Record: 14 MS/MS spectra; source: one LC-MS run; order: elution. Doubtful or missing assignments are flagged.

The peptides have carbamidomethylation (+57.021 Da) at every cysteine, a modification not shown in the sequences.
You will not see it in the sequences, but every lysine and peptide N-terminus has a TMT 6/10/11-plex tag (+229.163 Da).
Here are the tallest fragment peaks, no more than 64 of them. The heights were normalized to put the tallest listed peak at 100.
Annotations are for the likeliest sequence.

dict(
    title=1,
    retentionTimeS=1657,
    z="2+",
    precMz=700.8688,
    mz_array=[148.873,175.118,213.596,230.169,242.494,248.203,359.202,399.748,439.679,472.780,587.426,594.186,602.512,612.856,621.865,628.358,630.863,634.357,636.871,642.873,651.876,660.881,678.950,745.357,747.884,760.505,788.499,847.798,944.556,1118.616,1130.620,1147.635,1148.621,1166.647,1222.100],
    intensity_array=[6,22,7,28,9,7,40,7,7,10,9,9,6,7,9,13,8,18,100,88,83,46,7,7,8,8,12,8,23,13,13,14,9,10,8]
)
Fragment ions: y1 = 175.118 | cleaved tag = 230.169 | y3 = 359.202 | b5-H3PO4^2+ = 472.780 | b1 = 587.426 | p-H3PO4^2+ = 651.876 | a3 = 760.505 | b3 = 788.499 | b5-H3PO4 = 944.556
Peptide call: KSNSS[+79.9663]PSR (confidence 0.90)
Modifications: phosphorylation on S5 | Precursor mass error: +0.3 ppm | Explained intensity: 34% | Order taken from the database: S2-N3, S4-S5, P6-S7

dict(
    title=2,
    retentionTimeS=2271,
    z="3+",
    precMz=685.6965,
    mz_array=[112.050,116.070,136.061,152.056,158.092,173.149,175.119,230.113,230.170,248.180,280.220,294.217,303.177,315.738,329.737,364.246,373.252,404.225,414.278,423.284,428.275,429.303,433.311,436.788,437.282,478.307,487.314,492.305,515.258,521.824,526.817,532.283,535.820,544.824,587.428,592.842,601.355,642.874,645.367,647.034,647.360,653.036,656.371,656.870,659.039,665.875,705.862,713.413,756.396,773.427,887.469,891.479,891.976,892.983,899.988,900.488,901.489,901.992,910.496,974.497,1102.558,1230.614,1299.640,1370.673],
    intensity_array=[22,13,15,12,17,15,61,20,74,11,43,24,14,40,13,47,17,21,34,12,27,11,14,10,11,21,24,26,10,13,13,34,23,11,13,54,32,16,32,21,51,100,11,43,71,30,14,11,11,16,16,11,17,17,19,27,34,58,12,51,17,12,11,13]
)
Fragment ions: y1-NH3 = 158.092 | y1 = 175.119 | int QT = 230.113 | cleaved tag = 230.170 | b1^2+ = 294.217 | y2 = 303.177 | b2^2+ = 329.737 | b3-H3PO4^2+ = 364.246 | y3 = 404.225 | b4-H3PO4^2+ = 428.275 | b5-H3PO4^2+ = 492.305 | y4-NH3 = 515.258 | y4 = 532.283 | b6-H3PO4^2+ = 535.820 | b1 = 587.428 | b7-H3PO4^2+ = 592.842 | y5 = 645.367 | p-H3PO4^3+ = 653.036 | b8-H3PO4^2+ = 656.870 | b8^2+ = 705.862 | b9-H3PO4^2+ = 713.413 | y6-NH3 = 756.396 | y6 = 773.427 | y7 = 887.469 | y8 = 974.497 | y9 = 1102.558 | y10 = 1230.614 | y11-H3PO4 = 1299.640 | y12-H3PO4 = 1370.673
Peptide call: KAS[+79.9663]QQSNQIQTQR (confidence 0.99)
Modifications: phosphorylation on S3 | Precursor mass error: +0.1 ppm | Explained intensity: 51% | Order taken from the database: none

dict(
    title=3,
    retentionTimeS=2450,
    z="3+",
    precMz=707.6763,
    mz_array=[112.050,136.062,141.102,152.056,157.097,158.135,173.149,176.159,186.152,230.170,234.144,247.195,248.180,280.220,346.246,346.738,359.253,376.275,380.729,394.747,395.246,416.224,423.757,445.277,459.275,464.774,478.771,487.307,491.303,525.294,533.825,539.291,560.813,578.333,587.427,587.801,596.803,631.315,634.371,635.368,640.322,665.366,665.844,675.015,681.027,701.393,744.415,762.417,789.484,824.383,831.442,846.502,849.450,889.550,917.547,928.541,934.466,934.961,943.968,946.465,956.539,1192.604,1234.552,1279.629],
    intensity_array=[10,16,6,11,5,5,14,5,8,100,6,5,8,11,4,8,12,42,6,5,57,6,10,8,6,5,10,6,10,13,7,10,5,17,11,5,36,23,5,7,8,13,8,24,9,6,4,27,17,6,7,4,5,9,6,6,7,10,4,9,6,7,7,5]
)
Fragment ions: cleaved tag = 230.170 | y1 = 376.275 | b3^2+ = 395.246 | y6-H3PO4^2+ = 416.224 | b4^2+ = 423.757 | b5^2+ = 459.275 | y2 = 491.303 | b6^2+ = 539.291 | y3 = 578.333 | b1 = 587.427 | b7-H2O^2+ = 587.801 | b7^2+ = 596.803 | b8-H3PO4^2+ = 631.315 | y4 = 665.366 | p-H3PO4^3+ = 675.015 | y5 = 762.417 | b3 = 789.484 | b12-H3PO4^2+ = 824.383 | y6-H3PO4 = 831.442 | b4 = 846.502 | a5 = 889.550 | b5 = 917.547 | y7-H3PO4 = 946.465 | b7 = 1192.604 | y10-H3PO4 = 1234.552
Peptide call: KSDGACDS[+79.9663]PSSDK (confidence 0.99)
Modifications: phosphorylation on S8 | Precursor mass error: +0.2 ppm | Explained intensity: 62% | Order taken from the database: S2-D3

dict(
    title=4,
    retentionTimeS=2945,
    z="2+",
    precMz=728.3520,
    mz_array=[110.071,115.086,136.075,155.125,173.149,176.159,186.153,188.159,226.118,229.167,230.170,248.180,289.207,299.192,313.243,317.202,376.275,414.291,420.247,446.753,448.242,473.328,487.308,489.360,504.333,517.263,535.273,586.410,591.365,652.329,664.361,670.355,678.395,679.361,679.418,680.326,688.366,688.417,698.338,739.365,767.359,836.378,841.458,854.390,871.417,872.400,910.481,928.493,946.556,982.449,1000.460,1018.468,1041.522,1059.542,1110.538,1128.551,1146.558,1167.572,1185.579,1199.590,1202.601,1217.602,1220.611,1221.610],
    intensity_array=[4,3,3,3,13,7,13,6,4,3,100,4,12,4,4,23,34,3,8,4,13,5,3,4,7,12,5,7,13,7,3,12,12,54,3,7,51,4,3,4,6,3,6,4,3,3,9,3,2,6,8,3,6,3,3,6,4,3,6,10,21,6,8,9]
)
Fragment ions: imm. Y = 136.075 | cleaved tag = 230.170 | a1 = 289.207 | b1 = 317.202 | y1 = 376.275 | a2 = 420.247 | b2 = 448.242 | y2-NH3 = 487.308 | y2 = 504.333 | b3-H3PO4 = 517.263 | y3 = 591.365 | y4 = 678.395 | p-H3PO4^2+ = 679.361 | b4-H3PO4 = 680.326 | b5-H3PO4 = 767.359 | y5 = 841.458 | b6-H3PO4 = 854.390 | y6-H3PO4 = 910.481 | b7-H3PO4 = 982.449 | y7-H3PO4 = 1041.522
Peptide call: SMS[+79.9663]YSSQK (confidence 0.80) or SMSYS[+79.9663]SQK (confidence 0.15)

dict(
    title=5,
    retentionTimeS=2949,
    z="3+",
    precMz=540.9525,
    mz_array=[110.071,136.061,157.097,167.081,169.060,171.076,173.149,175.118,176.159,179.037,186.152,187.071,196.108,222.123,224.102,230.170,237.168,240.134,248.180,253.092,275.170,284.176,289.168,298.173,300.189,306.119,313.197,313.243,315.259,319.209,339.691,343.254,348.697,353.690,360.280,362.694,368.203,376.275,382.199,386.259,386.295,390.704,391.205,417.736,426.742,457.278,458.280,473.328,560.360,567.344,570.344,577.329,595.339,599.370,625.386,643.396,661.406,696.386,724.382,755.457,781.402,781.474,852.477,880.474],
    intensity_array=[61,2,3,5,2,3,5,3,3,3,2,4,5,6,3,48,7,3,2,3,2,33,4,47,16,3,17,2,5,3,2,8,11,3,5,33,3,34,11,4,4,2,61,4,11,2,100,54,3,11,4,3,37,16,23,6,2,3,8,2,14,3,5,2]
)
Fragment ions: imm. H = 110.071 | int GV = 157.097 | int EG-H2O = 169.060 | int EG = 187.071 | cleaved tag = 230.170 | y2^2+ = 237.168 | int DH = 253.092 | b3-H2O^2+ = 289.168 | b3^2+ = 298.173 | a1 = 315.259 | b1 = 343.254 | b4-H2O^2+ = 353.690 | b4^2+ = 362.694 | y1 = 376.275 | b5-H2O^2+ = 382.199 | b5^2+ = 391.205 | b2 = 458.280 | y2 = 473.328 | y3 = 560.360 | a3 = 567.344 | b3-H2O = 577.329 | b3 = 595.339 | y4-H3PO4 = 643.396 | a4 = 696.386 | b4 = 724.382 | b5 = 781.402 | a6 = 852.477 | b6 = 880.474
Peptide call: LDHEGVT[+79.9663]SPK (confidence 0.90) or LDHEGVTS[+79.9663]PK (confidence 0.05)
Modifications: phosphorylation on T7 | Precursor mass error: +1.9 ppm | Explained intensity: 73% | Order taken from the database: none

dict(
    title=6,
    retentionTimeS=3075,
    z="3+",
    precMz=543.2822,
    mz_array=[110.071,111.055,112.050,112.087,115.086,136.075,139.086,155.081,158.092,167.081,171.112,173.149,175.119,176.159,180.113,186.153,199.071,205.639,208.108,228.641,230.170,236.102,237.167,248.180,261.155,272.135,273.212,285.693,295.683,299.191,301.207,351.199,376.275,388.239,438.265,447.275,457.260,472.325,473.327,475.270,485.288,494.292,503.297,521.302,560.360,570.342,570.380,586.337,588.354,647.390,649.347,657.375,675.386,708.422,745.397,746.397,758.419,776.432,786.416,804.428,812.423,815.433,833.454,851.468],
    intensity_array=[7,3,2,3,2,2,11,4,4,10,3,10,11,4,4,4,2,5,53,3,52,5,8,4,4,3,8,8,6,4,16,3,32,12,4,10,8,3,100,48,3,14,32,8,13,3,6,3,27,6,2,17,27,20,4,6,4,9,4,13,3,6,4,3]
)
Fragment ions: cleaved tag = 230.170 | y2^2+ = 237.167 | a1 = 273.212 | y3^2+ = 285.693 | b1 = 301.207 | y1 = 376.275 | b2 = 388.239 | a3 = 447.275 | b3-H2O = 457.260 | y2 = 473.327 | b3 = 475.270 | a4 = 560.360 | b4-H2O = 570.342 | y3 = 570.380 | b4 = 588.354 | a5 = 647.390 | b5-H2O = 657.375 | b5 = 675.386 | a6 = 776.432 | b6-H2O = 786.416 | b6 = 804.428
Peptide call: ASSLSESS[+79.9663]PPK (confidence 0.85) or ASSLSES[+79.9663]SPPK (confidence 0.15)
Modifications: phosphorylation on S8 | Precursor mass error: -1.5 ppm | Explained intensity: 59% | Order taken from the database: S7-S8

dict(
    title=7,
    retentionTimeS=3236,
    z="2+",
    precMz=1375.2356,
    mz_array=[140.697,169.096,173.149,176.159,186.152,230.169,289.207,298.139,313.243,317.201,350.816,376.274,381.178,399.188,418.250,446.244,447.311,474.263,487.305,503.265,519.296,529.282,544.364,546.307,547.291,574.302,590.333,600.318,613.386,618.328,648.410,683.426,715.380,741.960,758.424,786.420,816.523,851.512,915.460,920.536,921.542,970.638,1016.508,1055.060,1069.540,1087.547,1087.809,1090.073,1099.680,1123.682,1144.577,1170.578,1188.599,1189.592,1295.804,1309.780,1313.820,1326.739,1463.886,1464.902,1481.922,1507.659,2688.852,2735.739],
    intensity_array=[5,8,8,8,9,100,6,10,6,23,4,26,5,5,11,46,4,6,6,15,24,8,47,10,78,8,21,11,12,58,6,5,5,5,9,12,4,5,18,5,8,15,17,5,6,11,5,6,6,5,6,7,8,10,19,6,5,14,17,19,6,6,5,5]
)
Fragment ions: int AP = 169.096 | cleaved tag = 230.169 | a1 = 289.207 | int PAE = 298.139 | b1 = 317.201 | y1 = 376.274 | int ETAP = 399.188 | a2 = 418.250 | b2 = 446.244 | y2 = 447.311 | int EK = 487.305 | a3 = 519.296 | b3-H2O = 529.282 | y3 = 544.364 | b3 = 547.291 | a4 = 590.333 | b4-H2O = 600.318 | y4-H3PO4 = 613.386 | b4 = 618.328 | int PVEK = 683.426 | b5 = 715.380 | a6 = 758.424 | b6 = 786.420 | int PAPVEK = 851.512 | b7 = 915.460 | y5-H3PO4 = 970.638 | b8 = 1016.508 | b9-H2O = 1069.540 | b9 = 1087.547 | y6-H3PO4 = 1099.680 | b10-H2O = 1170.578 | b10 = 1188.599 | b10 isotope = 1189.592 | y8-H3PO4 = 1295.804 | y10-H3PO4 = 1463.886
Peptide call: SETAPAETATPAPVEKS[+79.9663]PAK (confidence 0.99)
Modifications: phosphorylation on S17 | Precursor mass error: +0.4 ppm | Explained intensity: 77% | Order taken from the database: P11-S17

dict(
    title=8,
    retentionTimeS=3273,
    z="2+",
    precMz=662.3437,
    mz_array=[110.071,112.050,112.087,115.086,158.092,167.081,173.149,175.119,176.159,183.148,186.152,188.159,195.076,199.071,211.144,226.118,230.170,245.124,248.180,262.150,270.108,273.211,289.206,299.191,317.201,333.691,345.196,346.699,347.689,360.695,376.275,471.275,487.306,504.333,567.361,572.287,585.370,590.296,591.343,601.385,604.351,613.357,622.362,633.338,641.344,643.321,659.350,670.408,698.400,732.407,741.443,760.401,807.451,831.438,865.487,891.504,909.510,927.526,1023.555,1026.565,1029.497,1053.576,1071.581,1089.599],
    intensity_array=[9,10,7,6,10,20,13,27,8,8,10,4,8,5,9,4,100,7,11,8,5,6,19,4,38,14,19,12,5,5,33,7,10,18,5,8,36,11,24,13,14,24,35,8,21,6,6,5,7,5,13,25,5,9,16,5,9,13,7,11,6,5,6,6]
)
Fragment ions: imm. R-NH3 = 112.087 | y1-NH3 = 158.092 | y1 = 175.119 | cleaved tag = 230.170 | y2-NH3 = 245.124 | y2 = 262.150 | a1 = 289.206 | b1 = 317.201 | b3 = 471.275 | y5-H2O = 567.361 | y5 = 585.370 | p-H3PO4^2+ = 613.357 | b5-H3PO4 = 641.344 | y9-H3PO4 = 909.510
Peptide call: SPGTS[+79.9663]PLLSR (confidence 0.80) or SPGT[+79.9663]SPLLSR (confidence 0.05)

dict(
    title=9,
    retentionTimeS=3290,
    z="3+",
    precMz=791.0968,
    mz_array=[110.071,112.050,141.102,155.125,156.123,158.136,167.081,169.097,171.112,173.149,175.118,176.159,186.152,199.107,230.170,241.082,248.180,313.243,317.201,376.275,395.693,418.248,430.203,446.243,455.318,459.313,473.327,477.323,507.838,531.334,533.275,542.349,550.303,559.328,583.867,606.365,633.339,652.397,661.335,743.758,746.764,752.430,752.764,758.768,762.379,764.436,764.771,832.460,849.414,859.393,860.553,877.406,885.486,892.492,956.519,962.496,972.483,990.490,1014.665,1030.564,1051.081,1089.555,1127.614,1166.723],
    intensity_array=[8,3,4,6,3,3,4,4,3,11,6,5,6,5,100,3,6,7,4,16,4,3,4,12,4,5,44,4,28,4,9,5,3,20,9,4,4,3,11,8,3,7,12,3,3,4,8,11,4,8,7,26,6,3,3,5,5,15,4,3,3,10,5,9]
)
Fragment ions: cleaved tag = 230.170 | b1 = 317.201 | y1 = 376.275 | a2 = 418.248 | b2 = 446.243 | y2-H2O = 455.318 | y4^2+ = 459.313 | y2 = 473.327 | y5^2+ = 507.838 | b3 = 533.275 | y6-H3PO4^2+ = 542.349 | a4 = 633.339 | b4 = 661.335 | a6 = 849.414 | b6-H2O = 859.393 | b6 = 877.406 | a7 = 962.496 | b7-H2O = 972.483 | b7 = 990.490 | y5 = 1014.665 | b8 = 1089.555
Peptide call: SESQESLVTS[+79.9663]PSKPK (confidence 0.95)
Modifications: phosphorylation on S10 | Precursor mass error: +1.4 ppm | Explained intensity: 57% | Order taken from the database: E5-S6, T9-S10, S12-K13

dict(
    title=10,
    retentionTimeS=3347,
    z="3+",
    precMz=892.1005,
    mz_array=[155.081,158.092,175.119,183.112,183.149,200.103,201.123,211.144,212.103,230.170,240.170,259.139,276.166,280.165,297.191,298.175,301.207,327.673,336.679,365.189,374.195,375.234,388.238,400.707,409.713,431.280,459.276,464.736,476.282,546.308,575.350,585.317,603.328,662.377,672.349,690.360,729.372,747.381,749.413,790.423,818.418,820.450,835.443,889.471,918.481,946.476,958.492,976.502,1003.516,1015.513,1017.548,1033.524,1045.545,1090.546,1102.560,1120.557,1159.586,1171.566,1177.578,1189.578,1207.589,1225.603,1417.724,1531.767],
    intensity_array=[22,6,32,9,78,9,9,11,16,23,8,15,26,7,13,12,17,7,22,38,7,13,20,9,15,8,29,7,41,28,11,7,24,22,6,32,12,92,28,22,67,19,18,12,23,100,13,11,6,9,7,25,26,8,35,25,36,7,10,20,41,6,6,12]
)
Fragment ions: int GP = 155.081 | y1-NH3 = 158.092 | y1 = 175.119 | int IS-H2O = 183.112 | int PI-CO = 183.149 | int AQ = 200.103 | int IS = 201.123 | int PI = 211.144 | int GGP = 212.103 | cleaved tag = 230.170 | y2-NH3 = 259.139 | y2 = 276.166 | int PIS-H2O = 280.165 | int PIS = 298.175 | b1 = 301.207 | y3 = 375.234 | b2 = 388.238 | a3 = 431.280 | b3 = 459.276 | y4 = 476.282 | b4 = 546.308 | y5 = 575.350 | b5-H2O = 585.317 | b5 = 603.328 | y6 = 662.377 | b6-H2O = 672.349 | b6 = 690.360 | b7-H2O = 729.372 | b7 = 747.381 | y7 = 749.413 | a8 = 790.423 | b8 = 818.418 | y8 = 820.450 | y9-H3PO4 = 889.471 | a9 = 918.481 | b9 = 946.476 | y10-H3PO4 = 976.502 | a10 = 1017.548 | y11-H3PO4 = 1033.524 | b10 = 1045.545 | b11 = 1102.560 | y12-H3PO4 = 1120.557 | b12 = 1159.586 | y13-H3PO4 = 1207.589 | y15-H3PO4 = 1417.724 | y17-H3PO4 = 1531.767
Peptide call: ASASGSGAQVGGPISSGSS[+79.9663]ASSVTVTR (confidence 0.90) or ASASGSGAQVGGPISSGS[+79.9663]SASSVTVTR (confidence 0.10)
Modifications: phosphorylation on S19 | Precursor mass error: -0.5 ppm | Explained intensity: 84% | Order taken from the database: P13-S19

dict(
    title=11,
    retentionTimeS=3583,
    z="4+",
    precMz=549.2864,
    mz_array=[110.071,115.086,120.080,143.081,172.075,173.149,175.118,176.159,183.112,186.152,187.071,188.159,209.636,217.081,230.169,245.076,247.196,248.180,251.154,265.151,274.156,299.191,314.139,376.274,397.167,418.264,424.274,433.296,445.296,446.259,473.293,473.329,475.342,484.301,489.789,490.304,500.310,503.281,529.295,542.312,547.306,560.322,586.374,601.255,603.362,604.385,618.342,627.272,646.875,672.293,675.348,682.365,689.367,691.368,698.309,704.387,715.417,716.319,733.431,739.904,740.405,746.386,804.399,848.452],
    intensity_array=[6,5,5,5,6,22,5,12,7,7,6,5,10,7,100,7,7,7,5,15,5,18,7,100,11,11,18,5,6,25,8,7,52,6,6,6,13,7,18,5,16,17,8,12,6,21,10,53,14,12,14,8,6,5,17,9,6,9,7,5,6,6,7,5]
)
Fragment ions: int AA-CO = 115.086 | imm. F = 120.080 | int AA = 143.081 | int AD = 187.071 | int DE-CO = 217.081 | cleaved tag = 230.169 | int DE = 245.076 | y1 = 376.274 | b1 = 397.167 | int SK = 445.296 | b2-H3PO4 = 446.259 | int KD = 473.293 | y2 = 475.342 | int DSK-H2O = 542.312 | b3-H3PO4 = 547.306 | int DSK = 560.322 | y3-H2O = 586.374 | y6^2+ = 603.362 | y3 = 604.385 | b4-H3PO4 = 618.342 | b3-H2O = 627.272 | y7^2+ = 646.875 | int DSKD = 675.348 | b9-H3PO4^2+ = 682.365 | int SKDE = 689.367 | b4-H2O = 698.309 | y8^2+ = 704.387 | y4-H2O = 715.417 | b4 = 716.319 | y4 = 733.431 | y9^2+ = 739.904 | y9^2+ isotope = 740.405 | b6-H3PO4 = 804.399 | y5 = 848.452
Peptide call: S[+79.9663]FTAADSKDEEVK (confidence 0.99)
Modifications: phosphorylation on S1 | Precursor mass error: -0.4 ppm | Explained intensity: 68% | Order taken from the database: F2-A4

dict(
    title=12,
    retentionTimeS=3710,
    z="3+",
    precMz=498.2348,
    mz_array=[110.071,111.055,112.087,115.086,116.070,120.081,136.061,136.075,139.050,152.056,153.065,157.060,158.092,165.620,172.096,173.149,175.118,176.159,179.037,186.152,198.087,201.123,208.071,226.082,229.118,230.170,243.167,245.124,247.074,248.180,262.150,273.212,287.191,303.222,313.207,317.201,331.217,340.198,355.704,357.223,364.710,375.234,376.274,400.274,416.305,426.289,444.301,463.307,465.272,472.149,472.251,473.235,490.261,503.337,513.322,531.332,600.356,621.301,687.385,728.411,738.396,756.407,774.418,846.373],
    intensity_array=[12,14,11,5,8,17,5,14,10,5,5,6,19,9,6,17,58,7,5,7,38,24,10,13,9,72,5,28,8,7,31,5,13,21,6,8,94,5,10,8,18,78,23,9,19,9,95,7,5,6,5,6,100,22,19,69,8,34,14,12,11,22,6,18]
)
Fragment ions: imm. R-NH3 = 112.087 | y1-NH3 = 158.092 | y1 = 175.118 | int LS = 201.123 | int DL = 229.118 | cleaved tag = 230.170 | y2-NH3 = 245.124 | int MD = 247.074 | y2 = 262.150 | a1 = 303.222 | b1 = 331.217 | y3-H2O = 357.223 | y3 = 375.234 | a2 = 416.305 | b2-H2O = 426.289 | b2 = 444.301 | y4-H2O = 472.251 | y4-NH3 = 473.235 | y4 = 490.261 | a3 = 503.337 | b3-H2O = 513.322 | b3 = 531.332 | b4-H2O = 600.356 | y5 = 621.301 | b5-H3PO4 = 687.385 | b6-H3PO4 = 774.418
Peptide call: TLSSS[+79.9663]SMDLSR (confidence 0.35) or TLSSSS[+79.9663]MDLSR (confidence 0.30) or TLSS[+79.9663]SSMDLSR (confidence 0.25)

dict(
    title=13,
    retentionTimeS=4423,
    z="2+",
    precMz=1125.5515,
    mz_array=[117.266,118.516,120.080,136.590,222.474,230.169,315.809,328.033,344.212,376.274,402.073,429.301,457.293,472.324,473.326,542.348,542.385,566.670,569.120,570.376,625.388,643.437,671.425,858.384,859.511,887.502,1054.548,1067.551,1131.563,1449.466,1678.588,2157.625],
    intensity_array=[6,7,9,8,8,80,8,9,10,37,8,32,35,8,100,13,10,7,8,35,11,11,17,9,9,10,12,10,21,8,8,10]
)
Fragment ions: imm. F = 120.080 | cleaved tag = 230.169 | b2 = 344.212 | y1 = 376.274 | a3 = 429.301 | b3 = 457.293 | y2 = 473.326 | y3-H3PO4 = 542.348 | a4 = 542.385 | b4 = 570.376 | b5 = 671.425 | b7 = 887.502 | b9 = 1131.563
Peptide call: GGLLTSEEDSGFSTS[+79.9663]PK (confidence 0.95)
Modifications: phosphorylation on S15 | Precursor mass error: +0.6 ppm | Explained intensity: 71% | Order taken from the database: G1-G2, S6-E7, E8-D9, S10-S15

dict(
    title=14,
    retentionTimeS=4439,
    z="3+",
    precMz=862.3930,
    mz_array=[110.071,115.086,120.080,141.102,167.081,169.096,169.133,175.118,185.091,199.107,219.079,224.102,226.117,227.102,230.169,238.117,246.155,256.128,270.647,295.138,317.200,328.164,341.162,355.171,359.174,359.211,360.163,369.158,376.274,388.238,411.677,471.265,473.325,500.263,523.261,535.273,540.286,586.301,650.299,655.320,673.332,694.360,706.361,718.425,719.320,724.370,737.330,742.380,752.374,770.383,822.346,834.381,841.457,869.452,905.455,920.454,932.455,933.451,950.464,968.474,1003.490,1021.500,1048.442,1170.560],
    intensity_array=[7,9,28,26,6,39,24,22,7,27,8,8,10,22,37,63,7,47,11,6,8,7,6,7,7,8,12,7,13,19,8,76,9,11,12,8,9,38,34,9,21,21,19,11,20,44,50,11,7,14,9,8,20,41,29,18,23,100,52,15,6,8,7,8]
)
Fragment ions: imm. F = 120.080 | int PA-CO = 141.102 | int SP-H2O = 167.081 | int PA = 169.096 | y1 = 175.118 | int SP = 185.091 | int PE-CO = 199.107 | int AM[+15.9949] = 219.079 | int PGA = 226.117 | int PE = 227.102 | cleaved tag = 230.169 | int PAS-H2O = 238.117 | y2 = 246.155 | int PAS = 256.128 | y6-H3PO4^2+ = 270.647 | b1 = 317.200 | b2 = 388.238 | y8^2+ = 411.677 | y5 = 471.265 | b3 = 535.273 | y6-H3PO4 = 540.286 | b4-CH4SO = 586.301 | b4 = 650.299 | b5-CH4SO = 673.332 | b5-H2O = 719.320 | y8-H3PO4 = 724.370 | b5 = 737.330 | b6-CH4SO = 770.383 | y8 = 822.346 | b6 = 834.381 | b7-CH4SO = 869.452 | a7 = 905.455 | b7 = 933.451 | y10-H3PO4 = 950.464 | y11-H3PO4 = 1021.500 | y10 = 1048.442 | b10-H2O = 1170.560
Peptide call: SAM[+15.9949]DSPVPASMFAPEPSS[+79.9663]PGAAR (confidence 0.98)
Modifications: oxidation on M3 and phosphorylation on S18 | Precursor mass error: +1.2 ppm | Explained intensity: 76% | Order taken from the database: P8-A13, P14-E15, P16-S18, P19-A21

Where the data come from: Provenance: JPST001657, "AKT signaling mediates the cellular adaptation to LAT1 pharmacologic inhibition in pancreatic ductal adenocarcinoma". The sample originates from Homo sapiens. Protein digestion was performed with trypsin. For these measurements the instrument was Q Exactive.